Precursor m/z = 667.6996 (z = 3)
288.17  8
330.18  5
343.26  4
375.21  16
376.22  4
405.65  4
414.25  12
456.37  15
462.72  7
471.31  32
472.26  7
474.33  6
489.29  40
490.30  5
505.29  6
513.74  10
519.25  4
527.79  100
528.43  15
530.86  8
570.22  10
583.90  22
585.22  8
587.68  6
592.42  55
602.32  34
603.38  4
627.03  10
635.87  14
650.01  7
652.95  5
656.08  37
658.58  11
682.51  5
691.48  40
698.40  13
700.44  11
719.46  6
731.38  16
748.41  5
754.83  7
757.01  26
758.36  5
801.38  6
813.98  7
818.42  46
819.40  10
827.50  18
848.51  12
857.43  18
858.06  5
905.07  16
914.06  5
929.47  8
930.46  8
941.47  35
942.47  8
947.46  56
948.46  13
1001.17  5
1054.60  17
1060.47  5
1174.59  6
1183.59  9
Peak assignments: y2 = 288.17, y3 = 375.21, y4 = 489.29, y5 = 602.32, y6 = 731.38, y7 = 818.42, y8 = 947.46, y8^2 = 474.33, y9 = 1060.47, y9^2 = 530.86, y10 = 1174.59, b1 = 343.26, b2 = 456.37, b3 = 570.22, b4 = 698.40, b5 = 827.50, b5^2 = 414.25, b6 = 941.47, b7 = 1054.60, b7^2 = 527.79, b8 = 1183.59, b8^2 = 592.42, b9^2 = 635.87, b10^2 = 700.44, b11^2 = 757.01, b12^2 = 813.98, b13^2 = 857.43, b14^2 = 914.06, y7-NH3 = 801.38, y8-H2O = 929.47, y8-NH3 = 930.46, b9-H2O^2 = 627.03, b10-H2O^2 = 691.48, b13-H2O^2 = 848.51, b14-H2O^2 = 905.07, b6^2 or y4-H2O = 471.31, y3 13C = 376.22, y4 13C = 490.30, y5 13C = 603.38, y7 13C = 819.40, b6 13C = 942.47, y8 13C = 948.46
Candidates, best first:
1. [+229.1629]-LLNQENIESELNSLR (0.99)
Formula: C82[13C]4H146N23[15N]O30 | Mass error: +1.4 ppm | Backbone bonds with an ion: 14 of 14 | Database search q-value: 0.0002 | Precursor neutral mass: 2000.077 Da | Residues the ladder does not order: none

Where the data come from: Source species: Homo sapiens. Sample details: run type: fraction series; strain: Jurkat; material: cells; health: T-cell acute lymphoblastic leukemia cell line; time: 4 hours; tmt channels: vehicle (DMSO) x3, ALV1 1 µM, ALV2 1 µM; fraction: 4. Digestion: trypsin. MS2 spectra: CID, acquired on Orbitrap Fusion Lumos. MS2 resolution: low (0.5 m/z tolerance).